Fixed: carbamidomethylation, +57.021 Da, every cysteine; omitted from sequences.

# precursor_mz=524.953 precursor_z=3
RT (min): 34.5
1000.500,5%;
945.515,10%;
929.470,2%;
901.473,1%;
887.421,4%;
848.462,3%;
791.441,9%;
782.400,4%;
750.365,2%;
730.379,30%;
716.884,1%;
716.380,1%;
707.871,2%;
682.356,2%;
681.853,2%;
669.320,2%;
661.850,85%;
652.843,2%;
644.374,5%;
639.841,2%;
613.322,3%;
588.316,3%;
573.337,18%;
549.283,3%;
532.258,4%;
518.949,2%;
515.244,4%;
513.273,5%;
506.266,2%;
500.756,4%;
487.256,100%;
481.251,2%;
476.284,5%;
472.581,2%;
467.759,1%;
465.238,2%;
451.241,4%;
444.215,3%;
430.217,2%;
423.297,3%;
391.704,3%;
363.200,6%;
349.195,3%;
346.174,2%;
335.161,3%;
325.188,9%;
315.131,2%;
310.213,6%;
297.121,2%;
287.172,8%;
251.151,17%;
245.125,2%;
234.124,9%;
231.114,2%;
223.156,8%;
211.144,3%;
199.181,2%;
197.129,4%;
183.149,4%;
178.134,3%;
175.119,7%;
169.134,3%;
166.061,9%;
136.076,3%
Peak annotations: none made
Call: unassigned

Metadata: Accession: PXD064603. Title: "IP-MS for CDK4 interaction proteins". Organism: Homo sapiens. Sample conditions: strain: HEK-293T; material: cells; genotype: Flag-CDK4 overexpression; treatment: anti-Flag immunoprecipitation; time: 48 h after transfection; extract: Flag M2-agarose pull-down, SDS-PAGE. The protease used was trypsin. Instrument = Orbitrap Fusion Lumos; fragmentation = HCD.